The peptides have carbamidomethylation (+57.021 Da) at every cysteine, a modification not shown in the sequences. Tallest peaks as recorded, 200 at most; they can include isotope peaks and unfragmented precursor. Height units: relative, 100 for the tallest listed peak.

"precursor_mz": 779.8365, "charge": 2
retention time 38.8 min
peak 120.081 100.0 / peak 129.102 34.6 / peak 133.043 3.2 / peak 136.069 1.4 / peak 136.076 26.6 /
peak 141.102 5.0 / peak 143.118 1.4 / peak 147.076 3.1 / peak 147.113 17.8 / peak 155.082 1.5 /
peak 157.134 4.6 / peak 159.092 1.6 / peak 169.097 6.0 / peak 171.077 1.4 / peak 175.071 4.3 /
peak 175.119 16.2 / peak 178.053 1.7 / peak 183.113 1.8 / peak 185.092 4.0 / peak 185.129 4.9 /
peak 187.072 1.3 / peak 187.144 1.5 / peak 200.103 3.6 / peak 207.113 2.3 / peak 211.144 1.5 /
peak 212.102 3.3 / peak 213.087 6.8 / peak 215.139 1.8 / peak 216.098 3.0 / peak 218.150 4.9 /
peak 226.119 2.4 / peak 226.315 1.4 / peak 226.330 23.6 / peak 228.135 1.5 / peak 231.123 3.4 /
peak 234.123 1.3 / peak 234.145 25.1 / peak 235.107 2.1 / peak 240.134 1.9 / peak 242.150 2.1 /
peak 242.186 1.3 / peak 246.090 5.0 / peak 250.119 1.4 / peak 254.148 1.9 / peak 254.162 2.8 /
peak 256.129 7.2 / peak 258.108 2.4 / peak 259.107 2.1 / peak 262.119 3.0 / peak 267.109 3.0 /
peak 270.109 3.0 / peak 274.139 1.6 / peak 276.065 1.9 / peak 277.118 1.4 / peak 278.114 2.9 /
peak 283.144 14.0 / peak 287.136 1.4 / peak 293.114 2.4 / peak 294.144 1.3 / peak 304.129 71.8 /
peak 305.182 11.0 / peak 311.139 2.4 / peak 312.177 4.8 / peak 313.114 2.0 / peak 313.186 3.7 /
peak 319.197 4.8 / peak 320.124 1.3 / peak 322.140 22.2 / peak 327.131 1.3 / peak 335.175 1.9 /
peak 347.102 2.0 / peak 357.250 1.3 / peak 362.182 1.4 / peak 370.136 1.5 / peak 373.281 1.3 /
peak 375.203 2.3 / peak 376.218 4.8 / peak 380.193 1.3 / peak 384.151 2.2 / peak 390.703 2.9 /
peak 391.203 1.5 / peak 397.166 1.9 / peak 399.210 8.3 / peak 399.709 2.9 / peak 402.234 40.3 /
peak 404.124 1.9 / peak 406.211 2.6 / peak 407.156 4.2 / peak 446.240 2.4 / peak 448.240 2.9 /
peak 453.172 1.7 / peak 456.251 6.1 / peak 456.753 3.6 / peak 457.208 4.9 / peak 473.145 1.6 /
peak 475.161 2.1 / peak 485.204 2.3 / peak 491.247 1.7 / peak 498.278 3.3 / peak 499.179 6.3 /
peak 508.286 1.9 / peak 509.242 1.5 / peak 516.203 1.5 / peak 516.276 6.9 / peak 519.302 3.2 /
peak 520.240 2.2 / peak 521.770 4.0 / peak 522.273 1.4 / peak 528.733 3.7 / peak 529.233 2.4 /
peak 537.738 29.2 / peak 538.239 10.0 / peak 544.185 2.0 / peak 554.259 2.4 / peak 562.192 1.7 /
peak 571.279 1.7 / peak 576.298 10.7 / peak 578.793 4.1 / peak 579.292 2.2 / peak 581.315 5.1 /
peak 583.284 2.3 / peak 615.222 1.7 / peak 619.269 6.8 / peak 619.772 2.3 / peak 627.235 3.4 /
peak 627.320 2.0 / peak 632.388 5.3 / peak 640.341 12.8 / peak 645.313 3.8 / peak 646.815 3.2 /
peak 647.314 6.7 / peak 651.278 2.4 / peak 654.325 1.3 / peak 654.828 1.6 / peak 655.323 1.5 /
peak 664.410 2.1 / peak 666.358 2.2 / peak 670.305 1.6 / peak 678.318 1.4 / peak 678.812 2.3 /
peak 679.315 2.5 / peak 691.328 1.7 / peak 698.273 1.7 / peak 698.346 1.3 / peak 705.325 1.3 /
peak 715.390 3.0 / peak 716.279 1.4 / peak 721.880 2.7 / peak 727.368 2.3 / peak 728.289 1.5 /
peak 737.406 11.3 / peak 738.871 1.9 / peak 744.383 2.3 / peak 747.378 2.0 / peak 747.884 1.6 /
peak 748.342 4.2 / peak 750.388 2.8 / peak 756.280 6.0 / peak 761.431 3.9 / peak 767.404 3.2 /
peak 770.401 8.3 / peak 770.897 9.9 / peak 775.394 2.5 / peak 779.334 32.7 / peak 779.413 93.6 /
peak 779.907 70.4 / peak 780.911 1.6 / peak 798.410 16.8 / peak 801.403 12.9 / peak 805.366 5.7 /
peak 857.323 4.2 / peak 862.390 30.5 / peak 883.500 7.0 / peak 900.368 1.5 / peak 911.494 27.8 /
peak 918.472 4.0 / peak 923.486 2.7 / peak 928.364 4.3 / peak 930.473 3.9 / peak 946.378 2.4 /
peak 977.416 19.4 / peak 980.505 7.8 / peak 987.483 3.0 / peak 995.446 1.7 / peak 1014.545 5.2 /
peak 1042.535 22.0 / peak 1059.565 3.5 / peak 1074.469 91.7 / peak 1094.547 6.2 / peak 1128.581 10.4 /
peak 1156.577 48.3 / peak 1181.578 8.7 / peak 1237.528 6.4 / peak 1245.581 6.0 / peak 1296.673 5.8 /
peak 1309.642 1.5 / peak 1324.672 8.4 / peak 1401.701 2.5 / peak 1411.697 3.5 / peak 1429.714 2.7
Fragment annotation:
147.113	y1+ +K
218.150	y2+ +A
319.197	y3+ +T
448.240	y4+ +E
576.298	y5+ +Q
691.328	y6+ +D
748.342	y7+ +G
805.366	y8+ +G
862.390	y9+ +G
977.416	y10+ +D
1074.469	y11+ +P
537.738	y11++
1237.528	y12+ +Y
619.269	y12++
175.071	b2+ +SS
322.140	b3+ +F
485.204	b4+ +Y
129.102	y1-H2O+
528.733	y11-H2O++
304.129	b3-H2O+
147.076	a2+
294.144	a3+
457.208	a4+
185.092	int. PD-CO
207.113	int. SF-CO
213.087	int. PD
235.107	int. SF
258.108	int. QE
270.109	int. PDG
283.144	int. FY-CO
311.139	int. FY
327.131	int. PDGG
384.151	int. PDGGG
499.179	int. PDGGGD
120.081	Imm-F
136.076	Imm-Y
529.233	y11-H2O++ isotope
538.239	y11++ isotope
619.772	y12++ isotope
ID: SSFYPDGGGDQETAK - firm, 99%
PTMs: none
Chemical formula: C66H95N17O27
Precursor mass error: +0.1 ppm
Matched intensity: 39%
Backbone bonds with an ion: 13 of 14
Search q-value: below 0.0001
Measured neutral mass: 1557.658 Da
Residues the ladder does not order: none
Looks chimeric with: RPISADSAIMNPASK/2 at m/z 779.41, with y2+ 234.145, b2+ 254.162, y3+ 305.182, y4+ 402.234, y5+ 516.276, b6+ 640.341, y6+ 647.314, b7+ 727.368, b8+ 798.410, b9+ 911.494, y9+ 918.472, b10+ 1042.535, b11+ 1156.577, b13+ 1324.672, y14+ 1401.701, b14+ 1411.697

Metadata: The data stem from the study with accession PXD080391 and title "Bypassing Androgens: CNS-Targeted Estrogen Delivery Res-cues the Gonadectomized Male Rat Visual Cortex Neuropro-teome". Sample source (organism): Rattus norvegicus. Visual cortex homogenized in 8 M urea, reduced, alkylated, trypsin digested, C18 cleanup; nanoLC on PepMap Neo C18 with Orbitrap Exploris 480, positive mode, DDA (90 min gradient) and DIA (60 min, variable 8 m/z windows). Experimental condition: strain: Brown Norway; material: visual cortex; treatment: orchiectomy. Digested with trypsin. Mass spectrometer: Orbitrap Exploris 480.